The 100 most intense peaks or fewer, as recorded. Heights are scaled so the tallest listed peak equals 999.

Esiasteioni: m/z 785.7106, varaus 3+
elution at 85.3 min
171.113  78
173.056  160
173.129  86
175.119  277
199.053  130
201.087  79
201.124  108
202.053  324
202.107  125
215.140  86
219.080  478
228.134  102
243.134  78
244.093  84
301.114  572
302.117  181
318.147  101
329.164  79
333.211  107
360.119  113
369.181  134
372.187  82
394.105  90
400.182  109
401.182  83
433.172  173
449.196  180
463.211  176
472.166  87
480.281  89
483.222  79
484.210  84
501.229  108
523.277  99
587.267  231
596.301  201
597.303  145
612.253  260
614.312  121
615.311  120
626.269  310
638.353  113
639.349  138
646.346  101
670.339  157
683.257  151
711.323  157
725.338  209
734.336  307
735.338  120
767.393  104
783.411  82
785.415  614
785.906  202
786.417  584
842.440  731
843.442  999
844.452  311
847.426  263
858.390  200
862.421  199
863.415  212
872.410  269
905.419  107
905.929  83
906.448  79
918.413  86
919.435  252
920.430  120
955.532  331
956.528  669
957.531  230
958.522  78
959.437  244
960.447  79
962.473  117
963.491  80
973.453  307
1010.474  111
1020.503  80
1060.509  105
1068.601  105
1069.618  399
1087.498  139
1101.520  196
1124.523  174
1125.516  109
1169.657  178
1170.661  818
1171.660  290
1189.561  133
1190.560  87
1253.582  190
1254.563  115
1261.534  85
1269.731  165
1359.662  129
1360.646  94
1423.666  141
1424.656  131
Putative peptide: AM(+15.99)VDIGSELGIENYIFGM(+15.99)AHR
Probability correct: 99%
Modifications: oxidation on M2 and oxidation on M18 | Molecular formula: C102H159N27O33S2 | Calculated mass: 2354.1035 Da | Matched intensity: 15% | Bond coverage: 12 of 20 | Source protein: 2-oxoglutarate dehydrogenase, mitochondrial (OGDC, D7FKZ0) | Species: Ectocarpus siliculosus | Residues the ladder does not order: A1-M2, G6-L9, G10-I11, G17-H20
Peak labels: 175.119 [y1+]; 587.267 [y5+]; 734.336 [y6+]; 847.426 [y7+]; 1010.474 [y8+]; 1124.523 [y9+]; 1253.582 [y10+]; 1423.666 [y12+]; 905.419 [y16++]; 219.080 [b2+]; 318.147 [b3+]; 433.172 [b4+]; 670.339 [y6-CH4SO+]; 1060.509 [y19-NH3++]; 735.338 [y6+ M+1]
Probable co-eluting peptide: GDQVTLIGFGTFSVK, 2+, precursor 784.92. Ions: 173.056 [b2+]; 301.114 [b3+]; 333.211 [y3+]; 400.182 [b4+]; 480.281 [y4+]; 501.229 [b5+]; 614.312 [b6+]; 638.353 [y6+]; 785.415 [y7+]; 842.440 [y8+]; 1068.601 [y10+]; 1169.657 [y11+]

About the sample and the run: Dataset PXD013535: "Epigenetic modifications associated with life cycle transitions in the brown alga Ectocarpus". The analysed material came from Ectocarpus siliculosus. The sample: strain: Ec32; material: histones from isolated nuclei; extract: acid-extracted histones, SDS-PAGE gel band, protease digest. Proteolysis: trypsin. Instrument: Q Exactive HF-X, HCD.